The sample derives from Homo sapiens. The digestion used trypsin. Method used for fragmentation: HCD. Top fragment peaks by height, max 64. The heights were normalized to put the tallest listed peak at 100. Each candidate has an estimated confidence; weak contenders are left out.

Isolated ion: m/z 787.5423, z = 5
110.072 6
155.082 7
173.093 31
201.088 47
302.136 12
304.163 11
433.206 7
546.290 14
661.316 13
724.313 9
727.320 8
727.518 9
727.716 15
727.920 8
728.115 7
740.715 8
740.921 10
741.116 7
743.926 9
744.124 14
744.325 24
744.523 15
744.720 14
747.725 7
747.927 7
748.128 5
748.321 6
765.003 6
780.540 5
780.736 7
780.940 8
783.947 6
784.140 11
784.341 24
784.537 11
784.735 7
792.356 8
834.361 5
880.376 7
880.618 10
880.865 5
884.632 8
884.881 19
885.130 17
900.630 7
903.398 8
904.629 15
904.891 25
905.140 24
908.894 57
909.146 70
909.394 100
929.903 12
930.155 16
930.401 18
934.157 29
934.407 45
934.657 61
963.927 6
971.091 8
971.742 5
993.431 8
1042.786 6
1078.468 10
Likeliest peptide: AETPSANHSESDSLSQHNDFLSDKDNNSNMDIEER - 90%
Precursor mass error: +3.1 ppm; Share of listed intensity explained: 30%; Bond coverage: 13 of 34; Protein match: YEATS domain-containing protein 2 (YEATS2, Q9ULM3); Protein's organism: Homo sapiens; Precursor neutral mass: 3932.675 Da; Order not fixed by the main ion series: A1-E2, P4-H8, S9-D12, S13-Q16, N18-D19, F20-N27, S28-N29, E34-R35
Fragment assignments:
ion	m/z
y2 +ER	304.163
y3 +E	433.206
y4 +I	546.290
y5 +D	661.316
y6 +M	792.356
y8 +SN	993.431
y16++	963.927
y18++ +ND	1078.468
y19+++ +H	765.003
y23+++	903.398
y27+++	1042.786
y32^5	727.320
b2 +AE	201.088
b3 +T	302.136
y12-NH3++	724.313
b15-H2O++	748.321
a2	173.093
prec-H2O^5	783.947
prec-NH3^5	784.140
imm H	110.072
y32^5 iso1	727.518
y32^5 iso2	727.716
y32^5 iso3	727.920
prec-NH3^5 iso1	784.341
prec-NH3^5 iso2	784.537
prec-NH3^5 iso3	784.735